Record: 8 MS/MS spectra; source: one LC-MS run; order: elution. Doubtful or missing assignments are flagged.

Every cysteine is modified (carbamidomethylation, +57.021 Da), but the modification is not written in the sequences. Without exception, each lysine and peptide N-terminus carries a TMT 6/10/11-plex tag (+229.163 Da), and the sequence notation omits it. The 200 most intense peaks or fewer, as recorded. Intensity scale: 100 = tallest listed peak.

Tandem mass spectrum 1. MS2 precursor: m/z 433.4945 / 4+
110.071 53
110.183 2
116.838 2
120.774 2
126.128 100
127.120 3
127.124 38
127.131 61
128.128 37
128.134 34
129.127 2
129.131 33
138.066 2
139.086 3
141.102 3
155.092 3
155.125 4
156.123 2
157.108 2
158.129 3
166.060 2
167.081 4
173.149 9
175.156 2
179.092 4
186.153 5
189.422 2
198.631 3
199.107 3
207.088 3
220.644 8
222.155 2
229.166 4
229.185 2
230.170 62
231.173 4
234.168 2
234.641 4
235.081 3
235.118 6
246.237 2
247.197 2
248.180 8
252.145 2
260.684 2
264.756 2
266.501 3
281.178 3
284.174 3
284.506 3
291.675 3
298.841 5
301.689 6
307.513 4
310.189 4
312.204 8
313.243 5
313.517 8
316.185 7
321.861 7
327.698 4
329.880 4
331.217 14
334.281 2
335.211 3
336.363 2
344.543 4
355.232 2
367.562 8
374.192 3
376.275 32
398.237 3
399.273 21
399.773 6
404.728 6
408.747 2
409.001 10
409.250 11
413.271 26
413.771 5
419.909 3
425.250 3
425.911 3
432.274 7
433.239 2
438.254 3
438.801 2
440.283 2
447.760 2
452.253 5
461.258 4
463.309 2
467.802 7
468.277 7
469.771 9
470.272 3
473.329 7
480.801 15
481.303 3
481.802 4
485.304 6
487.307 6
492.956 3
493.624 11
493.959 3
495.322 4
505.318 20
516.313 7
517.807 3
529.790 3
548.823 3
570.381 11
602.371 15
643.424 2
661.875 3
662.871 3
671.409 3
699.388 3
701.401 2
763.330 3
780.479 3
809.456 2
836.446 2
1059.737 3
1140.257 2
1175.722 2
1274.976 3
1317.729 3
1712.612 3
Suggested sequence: THKHS[Phospho]PEK - secure
Backbone bonds with an ion: 6 of 7; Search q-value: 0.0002; Source protein: Corepressor interacting with RBPJ 1 (CIR1, Q86X95)
Assigned peaks: 126.128 reporter, 230.170 intact tag, 127.131 reporter, 110.071 imm H, 127.124 reporter, 128.128 reporter, 128.134 reporter, 129.131 reporter, 376.275 y1, 413.271 b3^2, 505.318 y2, 602.371 y3, 331.217 b1, 409.250 precursor-H3PO4^4+i, 409.001 precursor-H3PO4^4, 468.277 b2, 516.313 b5-H3PO4^2, 301.689 y3^2, 404.728 y5-H3PO4^2, 487.307 y2-H2O, 413.771 b3^2+i, 231.173 intact tag+i, 234.641 b2^2, 127.120 reporter, 129.127 reporter, 440.283 a2

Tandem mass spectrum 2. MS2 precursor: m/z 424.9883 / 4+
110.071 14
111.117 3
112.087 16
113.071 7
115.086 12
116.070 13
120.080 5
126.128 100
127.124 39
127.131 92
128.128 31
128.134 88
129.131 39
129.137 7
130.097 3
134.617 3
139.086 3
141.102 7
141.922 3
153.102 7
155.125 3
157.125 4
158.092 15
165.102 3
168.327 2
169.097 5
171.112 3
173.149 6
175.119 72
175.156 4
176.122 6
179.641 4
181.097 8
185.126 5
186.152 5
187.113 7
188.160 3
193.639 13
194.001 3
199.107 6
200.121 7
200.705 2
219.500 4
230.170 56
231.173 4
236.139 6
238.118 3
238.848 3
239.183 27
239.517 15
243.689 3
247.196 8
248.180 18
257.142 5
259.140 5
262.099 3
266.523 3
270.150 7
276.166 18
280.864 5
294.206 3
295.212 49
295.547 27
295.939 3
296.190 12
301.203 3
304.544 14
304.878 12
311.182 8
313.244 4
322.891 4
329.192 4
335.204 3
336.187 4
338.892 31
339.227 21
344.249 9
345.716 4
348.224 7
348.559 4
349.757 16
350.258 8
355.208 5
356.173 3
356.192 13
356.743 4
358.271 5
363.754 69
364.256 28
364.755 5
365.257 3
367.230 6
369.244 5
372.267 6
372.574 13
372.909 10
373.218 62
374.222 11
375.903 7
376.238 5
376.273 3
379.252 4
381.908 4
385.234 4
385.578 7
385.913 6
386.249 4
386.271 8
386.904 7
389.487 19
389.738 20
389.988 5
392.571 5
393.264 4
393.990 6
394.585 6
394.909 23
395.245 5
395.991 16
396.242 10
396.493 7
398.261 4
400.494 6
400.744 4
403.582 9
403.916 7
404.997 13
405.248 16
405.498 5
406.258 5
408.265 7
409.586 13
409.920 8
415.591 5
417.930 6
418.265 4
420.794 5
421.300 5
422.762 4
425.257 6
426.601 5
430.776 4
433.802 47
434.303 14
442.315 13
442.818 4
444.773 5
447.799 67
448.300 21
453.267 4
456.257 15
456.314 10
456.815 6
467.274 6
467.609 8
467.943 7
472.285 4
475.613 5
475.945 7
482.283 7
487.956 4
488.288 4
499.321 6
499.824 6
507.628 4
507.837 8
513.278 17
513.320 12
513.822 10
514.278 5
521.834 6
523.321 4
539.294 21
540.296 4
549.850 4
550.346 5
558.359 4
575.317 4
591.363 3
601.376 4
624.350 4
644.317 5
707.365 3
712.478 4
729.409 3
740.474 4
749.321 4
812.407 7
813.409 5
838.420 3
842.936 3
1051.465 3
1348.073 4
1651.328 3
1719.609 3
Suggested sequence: RKPAMTT[Phospho]PTR - probable; RKPAMT[Phospho]TPTR - outside chance
Backbone bonds with an ion: 9 of 9; Source protein: Protein SCAF11 (SCAF11, Q99590)
Assigned peaks, assuming the first: 126.128 reporter, 127.131 reporter, 128.134 reporter, 175.119 y1, 363.754 b2-NH3^2, 447.799 b4-NH3^2, 373.218 y3, 230.170 intact tag, 127.124 reporter, 129.131 reporter, 128.128 reporter, 364.256 b2-NH3^2+i, 448.300 b4-NH3^2+i, 276.166 y2, 112.087 imm R-NH3, 456.257 y4-H3PO4, 158.092 y1-NH3, 304.544 b4^3, 356.192 y3-NH3, 193.639 b1^2, 304.878 b4^3+i, 513.320 b5-NH3^2, 374.222 y3+i, 456.314 b4^2, 513.822 b5-NH3^2+i, 386.271 b1, 129.137 reporter, 187.113 y3^2, 348.224 b5^3, 176.122 y1+i, 521.834 b5^2, 400.494 precursor-H3PO4^4, 372.267 b2^2, 456.815 b4^2+i, 364.755 b2-NH3^2+2i, 280.864 b3^3, 421.300 b3^2+i, 355.208 y3-H2O, 420.794 b3^2, 259.140 y2-NH3, 400.744 precursor-H3PO4^4+i, 381.908 b6^3, 231.173 intact tag+i, 348.559 b5^3+i, 365.257 b2-NH3^2+3i

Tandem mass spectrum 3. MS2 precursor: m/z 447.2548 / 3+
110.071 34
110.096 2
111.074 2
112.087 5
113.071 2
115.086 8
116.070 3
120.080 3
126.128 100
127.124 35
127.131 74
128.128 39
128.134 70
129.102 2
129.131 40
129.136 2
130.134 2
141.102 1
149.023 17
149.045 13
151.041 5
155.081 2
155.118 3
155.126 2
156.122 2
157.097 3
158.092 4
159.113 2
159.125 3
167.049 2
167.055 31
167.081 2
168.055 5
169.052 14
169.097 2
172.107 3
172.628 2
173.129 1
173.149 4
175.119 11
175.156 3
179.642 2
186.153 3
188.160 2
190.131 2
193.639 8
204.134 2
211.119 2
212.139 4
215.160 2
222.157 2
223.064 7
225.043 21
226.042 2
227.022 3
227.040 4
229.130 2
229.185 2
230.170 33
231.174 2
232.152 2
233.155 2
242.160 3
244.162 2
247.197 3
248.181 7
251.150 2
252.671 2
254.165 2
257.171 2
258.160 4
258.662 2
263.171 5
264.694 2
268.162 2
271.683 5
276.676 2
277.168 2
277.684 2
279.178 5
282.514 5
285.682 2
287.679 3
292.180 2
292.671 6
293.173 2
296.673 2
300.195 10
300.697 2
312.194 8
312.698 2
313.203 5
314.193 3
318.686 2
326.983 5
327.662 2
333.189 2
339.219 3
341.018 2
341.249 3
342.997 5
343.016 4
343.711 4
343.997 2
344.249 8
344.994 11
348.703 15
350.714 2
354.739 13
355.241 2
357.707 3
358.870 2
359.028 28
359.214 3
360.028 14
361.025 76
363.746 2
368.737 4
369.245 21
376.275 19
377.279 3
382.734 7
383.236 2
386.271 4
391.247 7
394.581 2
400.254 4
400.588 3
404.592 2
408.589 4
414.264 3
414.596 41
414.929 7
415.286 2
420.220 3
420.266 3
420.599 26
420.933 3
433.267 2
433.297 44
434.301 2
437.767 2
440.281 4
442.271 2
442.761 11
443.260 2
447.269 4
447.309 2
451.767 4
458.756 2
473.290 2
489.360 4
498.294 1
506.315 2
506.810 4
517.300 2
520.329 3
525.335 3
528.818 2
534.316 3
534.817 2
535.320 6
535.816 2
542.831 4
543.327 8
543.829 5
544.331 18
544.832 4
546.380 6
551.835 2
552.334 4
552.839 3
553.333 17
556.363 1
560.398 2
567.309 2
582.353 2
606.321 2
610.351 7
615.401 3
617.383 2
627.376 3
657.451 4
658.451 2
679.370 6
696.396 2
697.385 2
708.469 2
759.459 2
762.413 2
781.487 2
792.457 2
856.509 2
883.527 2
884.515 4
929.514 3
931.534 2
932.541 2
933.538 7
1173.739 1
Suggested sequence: RPSGS[Phospho]LGK - secure
Backbone bonds with an ion: 6 of 7; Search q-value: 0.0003; Source protein: G-protein coupled receptor family C group 5 member B (GPRC5B, Q9NZH0)
Assigned peaks: 126.128 reporter, 127.131 reporter, 128.134 reporter, 433.297 y2, 414.596 precursor-H3PO4^3, 129.131 reporter, 128.128 reporter, 127.124 reporter, 230.170 intact tag, 376.275 y1, 553.333 b3-NH3, 348.703 b5-H3PO4^2, 193.639 b1^2, 414.929 precursor-H3PO4^3+i, 610.351 b4-NH3, 546.380 y3, 112.087 imm R-NH3, 386.271 b1, 615.401 y4-H3PO4, 627.376 b4, 377.279 y1+i, 314.193 b4^2, 231.174 intact tag+i, 856.509 y7-H3PO4, 759.459 y6-H3PO4, 129.136 reporter, 130.134 reporter, 276.676 b3-H2O^2, 285.682 b3^2, 277.168 b3-NH3^2, 696.396 b5-H3PO4, 415.286 y2-H2O, 434.301 y2+i

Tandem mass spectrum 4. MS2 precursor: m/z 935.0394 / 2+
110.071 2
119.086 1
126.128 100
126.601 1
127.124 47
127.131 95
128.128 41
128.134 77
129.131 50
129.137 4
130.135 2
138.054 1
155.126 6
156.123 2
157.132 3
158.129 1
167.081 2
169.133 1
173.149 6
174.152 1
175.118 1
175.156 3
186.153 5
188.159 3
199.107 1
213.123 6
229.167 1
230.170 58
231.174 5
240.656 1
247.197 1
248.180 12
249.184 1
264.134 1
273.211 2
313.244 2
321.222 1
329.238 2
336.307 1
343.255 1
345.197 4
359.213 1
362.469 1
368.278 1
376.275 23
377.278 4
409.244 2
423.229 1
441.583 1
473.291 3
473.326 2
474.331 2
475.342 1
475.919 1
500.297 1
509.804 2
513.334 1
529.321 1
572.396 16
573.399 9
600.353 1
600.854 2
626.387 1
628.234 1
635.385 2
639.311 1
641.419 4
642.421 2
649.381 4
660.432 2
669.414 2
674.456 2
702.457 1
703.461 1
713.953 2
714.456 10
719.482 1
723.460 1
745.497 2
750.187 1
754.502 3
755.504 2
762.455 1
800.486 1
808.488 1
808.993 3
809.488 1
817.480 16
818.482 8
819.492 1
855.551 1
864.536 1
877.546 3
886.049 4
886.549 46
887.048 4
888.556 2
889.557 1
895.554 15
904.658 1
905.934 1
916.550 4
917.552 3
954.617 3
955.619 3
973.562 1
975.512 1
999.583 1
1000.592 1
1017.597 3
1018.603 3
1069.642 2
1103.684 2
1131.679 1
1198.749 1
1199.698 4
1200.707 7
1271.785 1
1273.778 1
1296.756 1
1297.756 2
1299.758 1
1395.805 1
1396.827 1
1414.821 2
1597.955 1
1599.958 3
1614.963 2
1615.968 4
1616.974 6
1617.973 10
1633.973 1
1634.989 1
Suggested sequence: DKDVTLS[Phospho]PVK - secure
Backbone bonds with an ion: 8 of 9; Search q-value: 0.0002; Source protein: Biorientation of chromosomes in cell division protein 1-like 1 (BOD1L1, Q8NFC6)
Assigned peaks: 126.128 reporter, 127.131 reporter, 128.134 reporter, 230.170 intact tag, 129.131 reporter, 127.124 reporter, 128.128 reporter, 376.275 y1, 817.480 b3, 572.396 y3, 573.399 y3+i, 818.482 b3+i, 231.174 intact tag+i, 129.137 reporter, 641.419 y4-H3PO4, 377.278 y1+i, 916.550 b4, 1199.698 b7-H3PO4, 886.049 precursor-H3PO4^2, 345.197 b1, 1018.603 b5+i, 754.502 y5-H3PO4, 1017.597 b5, 917.552 b4+i, 954.617 y7-H3PO4, 130.135 reporter, 600.854 b7-H3PO4^2+i, 674.456 a2, 1297.756 b8-H3PO4+i, 755.504 y5-H3PO4+i, 1069.642 y8-H3PO4, 713.953 y9-H3PO4^2, 642.421 y4-H3PO4+i, 888.556 a4, 999.583 b5-H2O, 1000.592 b5-H2O+i, 500.297 b5-H2O^2, 702.457 b2, 600.353 b7-H3PO4^2, 855.551 y6-H3PO4, 475.342 y2, 889.557 a4+i, 703.461 b2+i, 1296.756 b8-H3PO4, 819.492 b3+2i

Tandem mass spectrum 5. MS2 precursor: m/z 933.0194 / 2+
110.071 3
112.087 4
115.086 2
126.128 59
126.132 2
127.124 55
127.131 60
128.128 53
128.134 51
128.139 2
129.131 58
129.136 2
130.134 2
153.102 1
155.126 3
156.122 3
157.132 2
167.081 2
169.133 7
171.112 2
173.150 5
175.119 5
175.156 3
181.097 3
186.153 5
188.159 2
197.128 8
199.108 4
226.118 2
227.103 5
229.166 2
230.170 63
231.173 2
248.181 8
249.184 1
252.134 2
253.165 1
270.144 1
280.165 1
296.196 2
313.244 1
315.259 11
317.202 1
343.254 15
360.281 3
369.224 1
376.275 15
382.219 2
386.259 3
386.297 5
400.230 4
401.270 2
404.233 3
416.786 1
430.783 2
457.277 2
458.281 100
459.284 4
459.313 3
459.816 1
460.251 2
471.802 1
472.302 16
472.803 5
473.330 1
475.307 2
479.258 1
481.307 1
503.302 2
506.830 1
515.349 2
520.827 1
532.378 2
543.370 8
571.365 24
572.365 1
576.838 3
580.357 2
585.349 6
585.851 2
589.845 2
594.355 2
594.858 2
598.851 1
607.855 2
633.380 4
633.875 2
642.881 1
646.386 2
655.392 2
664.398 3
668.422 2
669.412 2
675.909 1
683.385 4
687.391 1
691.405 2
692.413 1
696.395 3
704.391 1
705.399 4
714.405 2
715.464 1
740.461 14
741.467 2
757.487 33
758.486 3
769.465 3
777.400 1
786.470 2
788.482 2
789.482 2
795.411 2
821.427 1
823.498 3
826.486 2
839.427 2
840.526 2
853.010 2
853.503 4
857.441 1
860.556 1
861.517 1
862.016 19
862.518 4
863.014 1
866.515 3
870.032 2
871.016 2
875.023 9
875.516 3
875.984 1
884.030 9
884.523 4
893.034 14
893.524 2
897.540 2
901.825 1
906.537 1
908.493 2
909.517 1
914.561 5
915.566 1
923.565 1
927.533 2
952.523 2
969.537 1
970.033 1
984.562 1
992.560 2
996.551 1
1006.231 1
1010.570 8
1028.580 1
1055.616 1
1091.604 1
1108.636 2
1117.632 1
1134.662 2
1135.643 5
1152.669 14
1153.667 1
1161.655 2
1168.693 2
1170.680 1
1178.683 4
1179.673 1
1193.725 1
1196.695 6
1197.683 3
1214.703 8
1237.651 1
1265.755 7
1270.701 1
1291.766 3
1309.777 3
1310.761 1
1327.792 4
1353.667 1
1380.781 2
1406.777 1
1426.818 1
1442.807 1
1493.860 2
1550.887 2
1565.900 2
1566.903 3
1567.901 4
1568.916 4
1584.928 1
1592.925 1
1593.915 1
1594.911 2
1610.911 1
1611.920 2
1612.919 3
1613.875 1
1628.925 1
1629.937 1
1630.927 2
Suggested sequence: LDIPTGTT[Phospho]PQRK - probable; LDIPTGT[Phospho]TPQRK - outside chance
Backbone bonds with an ion: 10 of 11; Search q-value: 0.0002; Source protein: Kinesin-like protein KIF11 (KIF11, P52732)
Assigned peaks, assuming the first: 458.281 b2, 230.170 intact tag, 127.131 reporter, 126.128 reporter, 129.131 reporter, 127.124 reporter, 128.128 reporter, 128.134 reporter, 757.487 y4, 571.365 b3, 376.275 y1, 343.254 b1, 740.461 y4-NH3, 315.259 a1, 884.030 precursor-H3PO4^2, 543.370 a3, 1010.570 b8-H3PO4, 1196.695 y9-H3PO4, 459.284 b2+i, 199.108 PT internal, 112.087 imm R-NH3, 1309.777 y10-H3PO4, 181.097 PT-H2O internal, 696.395 b11-H3PO4^2, 758.486 y4+i, 769.465 b5, 655.392 y10-H3PO4^2, 231.173 intact tag+i, 129.136 reporter, 515.349 y2-NH3, 226.118 PQ internal, 840.526 y5-H3PO4, 532.378 y2, 130.134 reporter, 126.132 reporter, 382.219 PQR internal, 128.139 reporter, 826.486 b6, 668.422 b4, 741.467 a5, 927.533 b7, 171.112 PT-CO internal, 598.851 y9-H3PO4^2, 572.365 b3+i, 909.517 b7-H2O

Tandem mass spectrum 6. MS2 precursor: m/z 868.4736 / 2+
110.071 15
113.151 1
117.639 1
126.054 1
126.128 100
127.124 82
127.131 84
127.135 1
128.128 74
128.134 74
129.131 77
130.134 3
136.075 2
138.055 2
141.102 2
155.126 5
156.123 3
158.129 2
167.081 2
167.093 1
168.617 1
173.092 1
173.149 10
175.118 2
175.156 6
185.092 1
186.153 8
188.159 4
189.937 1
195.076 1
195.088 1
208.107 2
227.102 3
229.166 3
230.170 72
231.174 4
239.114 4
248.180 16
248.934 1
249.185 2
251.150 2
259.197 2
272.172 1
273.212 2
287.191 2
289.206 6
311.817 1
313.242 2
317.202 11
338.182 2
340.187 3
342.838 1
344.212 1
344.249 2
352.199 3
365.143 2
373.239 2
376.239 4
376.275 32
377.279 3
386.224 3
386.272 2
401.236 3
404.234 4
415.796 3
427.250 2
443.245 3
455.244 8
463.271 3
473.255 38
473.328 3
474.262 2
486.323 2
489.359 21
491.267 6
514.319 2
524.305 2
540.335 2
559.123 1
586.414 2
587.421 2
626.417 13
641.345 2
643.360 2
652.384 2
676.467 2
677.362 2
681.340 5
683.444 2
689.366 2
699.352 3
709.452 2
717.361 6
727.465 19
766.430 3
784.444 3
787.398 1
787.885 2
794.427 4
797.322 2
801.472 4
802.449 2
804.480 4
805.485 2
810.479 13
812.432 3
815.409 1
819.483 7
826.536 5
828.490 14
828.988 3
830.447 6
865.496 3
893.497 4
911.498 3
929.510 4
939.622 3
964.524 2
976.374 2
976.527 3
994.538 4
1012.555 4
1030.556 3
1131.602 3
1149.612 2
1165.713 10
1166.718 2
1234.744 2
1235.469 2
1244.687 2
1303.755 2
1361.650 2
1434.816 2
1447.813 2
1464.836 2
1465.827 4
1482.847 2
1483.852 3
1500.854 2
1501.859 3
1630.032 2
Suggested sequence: SSS[Phospho]PELVTHLK - secure
Backbone bonds with an ion: 9 of 10; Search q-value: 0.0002; Source protein: Rho GTPase-activating protein 1 (ARHGAP1, Q07960)
Assigned peaks: 126.128 reporter, 127.131 reporter, 127.124 reporter, 129.131 reporter, 128.134 reporter, 128.128 reporter, 230.170 intact tag, 473.255 b3-H3PO4, 376.275 y1, 489.359 y2, 727.465 y4, 110.071 imm H, 626.417 y3, 317.202 b1, 1165.713 y8, 819.483 precursor-H3PO4^2, 289.206 a1, 826.536 y5, 404.234 b2, 1012.555 b8-H3PO4, 376.239 a2, 231.174 intact tag+i, 939.622 y6, 130.134 reporter, 340.187 PEL internal, 386.224 b2-H2O, 812.432 b6-H3PO4, 352.199 THL internal, 911.498 b7-H3PO4, 377.279 y1+i, 699.352 b5-H3PO4, 1149.612 b9-H3PO4, 677.362 PELVTH internal, 474.262 b3-H3PO4+i, 797.322 b5, 1166.718 y8+i, 709.452 y4-H2O, 1234.744 y9-H3PO4, 338.182 VTH internal, 127.135 reporter

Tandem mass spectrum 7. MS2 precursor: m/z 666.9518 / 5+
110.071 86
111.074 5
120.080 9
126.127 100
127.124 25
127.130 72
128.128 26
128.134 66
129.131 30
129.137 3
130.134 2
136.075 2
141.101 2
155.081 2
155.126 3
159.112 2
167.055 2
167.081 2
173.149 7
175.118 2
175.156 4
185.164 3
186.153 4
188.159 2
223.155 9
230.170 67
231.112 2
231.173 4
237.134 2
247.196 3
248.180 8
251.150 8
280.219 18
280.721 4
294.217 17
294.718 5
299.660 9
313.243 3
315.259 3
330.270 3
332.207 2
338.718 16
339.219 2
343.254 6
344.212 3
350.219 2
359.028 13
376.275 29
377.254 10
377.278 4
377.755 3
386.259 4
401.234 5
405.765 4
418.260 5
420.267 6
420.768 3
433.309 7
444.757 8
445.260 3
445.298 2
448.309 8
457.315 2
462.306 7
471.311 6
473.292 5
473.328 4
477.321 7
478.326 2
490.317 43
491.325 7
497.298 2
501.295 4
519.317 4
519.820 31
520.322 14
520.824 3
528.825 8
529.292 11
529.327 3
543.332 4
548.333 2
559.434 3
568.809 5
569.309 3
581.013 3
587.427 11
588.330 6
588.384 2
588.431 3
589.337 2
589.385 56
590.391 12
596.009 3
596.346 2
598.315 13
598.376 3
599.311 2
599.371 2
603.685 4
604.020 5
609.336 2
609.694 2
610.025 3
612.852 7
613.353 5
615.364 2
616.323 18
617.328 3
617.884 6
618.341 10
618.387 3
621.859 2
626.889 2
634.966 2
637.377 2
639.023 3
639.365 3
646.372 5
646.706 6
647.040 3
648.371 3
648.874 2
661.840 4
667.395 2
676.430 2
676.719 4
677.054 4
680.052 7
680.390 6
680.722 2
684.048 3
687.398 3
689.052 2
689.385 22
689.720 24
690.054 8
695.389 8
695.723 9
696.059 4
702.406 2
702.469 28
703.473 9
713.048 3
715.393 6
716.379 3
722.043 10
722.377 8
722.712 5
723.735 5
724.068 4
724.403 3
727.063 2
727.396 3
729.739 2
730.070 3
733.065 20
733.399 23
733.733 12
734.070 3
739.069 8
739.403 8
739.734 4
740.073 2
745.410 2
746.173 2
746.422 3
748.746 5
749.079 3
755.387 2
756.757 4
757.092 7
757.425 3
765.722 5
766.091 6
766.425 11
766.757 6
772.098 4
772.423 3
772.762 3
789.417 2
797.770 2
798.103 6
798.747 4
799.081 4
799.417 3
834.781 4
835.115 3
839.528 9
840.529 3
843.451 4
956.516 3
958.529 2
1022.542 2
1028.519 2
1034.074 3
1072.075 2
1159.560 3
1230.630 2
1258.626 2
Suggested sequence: GGGQSVQFTDIETLKQES[Phospho]PNGSRK - uncertain; GGGQSVQFT[Phospho]DIETLKQESPNGSRK - outside chance; GGGQSVQFTDIET[Phospho]LKQESPNGSRK - outside chance
Source protein: Kinesin-like protein KIF23 (KIF23, Q02241)
Assigned peaks, assuming the first: 126.127 reporter, 127.130 reporter, 230.170 intact tag, 128.134 reporter, 129.131 reporter, 376.275 y1, 128.128 reporter, 127.124 reporter, 616.323 b5, 338.718 y4^2, 598.315 b5-H2O, 529.292 b4, 120.080 imm F, 588.330 a5, 715.393 b6, 401.234 b3, 843.451 b7, 501.295 a4, 231.173 intact tag+i, 377.278 y1+i, 687.398 a6, 617.328 b5+i, 129.137 reporter, 344.212 b2, 339.219 y4^2+i, 130.134 reporter, 589.337 a5+i, 676.430 y4

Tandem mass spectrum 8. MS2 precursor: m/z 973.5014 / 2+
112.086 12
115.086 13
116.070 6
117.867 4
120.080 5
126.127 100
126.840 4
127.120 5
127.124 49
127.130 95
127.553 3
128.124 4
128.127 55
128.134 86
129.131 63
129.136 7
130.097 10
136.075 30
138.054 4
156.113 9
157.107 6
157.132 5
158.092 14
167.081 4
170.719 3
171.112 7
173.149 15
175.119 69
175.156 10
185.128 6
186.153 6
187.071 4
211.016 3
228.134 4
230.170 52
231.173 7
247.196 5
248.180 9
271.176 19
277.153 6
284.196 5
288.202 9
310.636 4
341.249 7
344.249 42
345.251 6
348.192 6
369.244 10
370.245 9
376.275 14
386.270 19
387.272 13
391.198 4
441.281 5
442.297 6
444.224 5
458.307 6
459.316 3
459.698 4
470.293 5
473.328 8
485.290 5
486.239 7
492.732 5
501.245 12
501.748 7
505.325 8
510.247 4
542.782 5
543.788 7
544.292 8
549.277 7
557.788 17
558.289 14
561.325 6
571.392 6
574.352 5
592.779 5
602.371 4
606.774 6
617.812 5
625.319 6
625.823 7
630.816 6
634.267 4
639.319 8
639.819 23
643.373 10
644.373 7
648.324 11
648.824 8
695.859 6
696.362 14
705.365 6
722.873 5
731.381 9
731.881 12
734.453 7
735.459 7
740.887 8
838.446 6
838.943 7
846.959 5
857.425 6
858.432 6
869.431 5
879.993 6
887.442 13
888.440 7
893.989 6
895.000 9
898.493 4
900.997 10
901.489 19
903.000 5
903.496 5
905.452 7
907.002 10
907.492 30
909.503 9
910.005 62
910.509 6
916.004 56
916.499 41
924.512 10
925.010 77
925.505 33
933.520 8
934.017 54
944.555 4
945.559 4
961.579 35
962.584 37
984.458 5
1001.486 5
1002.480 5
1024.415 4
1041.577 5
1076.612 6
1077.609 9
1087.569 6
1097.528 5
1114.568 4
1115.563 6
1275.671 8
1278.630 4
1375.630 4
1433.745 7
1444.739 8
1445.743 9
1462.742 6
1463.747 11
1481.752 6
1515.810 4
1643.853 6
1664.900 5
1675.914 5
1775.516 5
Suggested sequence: RTSS[Phospho]EDNLYLAVLR - probable; RTS[Phospho]SEDNLYLAVLR - outside chance
Backbone bonds with an ion: 9 of 13; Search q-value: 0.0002; Source protein: Isoform 4 of Plectin (PLEC, Q15149-4)
Assigned peaks, assuming the first: 126.127 reporter, 127.130 reporter, 128.134 reporter, 175.119 y1, 129.131 reporter, 128.127 reporter, 230.170 intact tag, 127.124 reporter, 962.584 y8+i, 961.579 y8, 136.075 imm Y, 386.270 b1, 271.176 y2-NH3, 557.788 b8-H3PO4^2, 558.289 b8-H3PO4^2+i, 158.092 y1-NH3, 887.442 b6-H3PO4, 112.086 imm R-NH3, 501.245 b7-H3PO4^2, 731.881 y13-H3PO4^2, 924.512 precursor-H3PO4^2, 643.373 b4-H3PO4, 288.202 y2, 731.381 b11-H3PO4^2, 639.319 b9-H3PO4^2, 734.453 y6, 231.173 intact tag+i, 501.748 b7-H3PO4^2+i, 888.440 b6-H3PO4+i, 644.373 b4-H3PO4+i, 129.136 reporter, 695.859 b10-H3PO4^2, 157.107 y1-H2O, 606.774 b8^2, 1076.612 y9, 458.307 y4, 1462.742 y13-H3PO4, 348.192 YLA internal, 571.392 y5, 441.281 y4-NH3, 284.196 LAV internal, 470.293 b2-NH3, 574.352 b3, 1001.486 b7-H3PO4, 127.120 reporter, 945.559 y8-NH3+i, 944.555 y8-NH3, 391.198 NLY internal, 1114.568 b8-H3PO4, 128.124 reporter

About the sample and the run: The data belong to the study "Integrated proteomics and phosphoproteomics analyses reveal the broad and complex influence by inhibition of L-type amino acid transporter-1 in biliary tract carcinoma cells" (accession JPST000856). Biological source: Homo sapiens. Digestion of the proteins employed trypsin. MS/MS acquired on Q Exactive.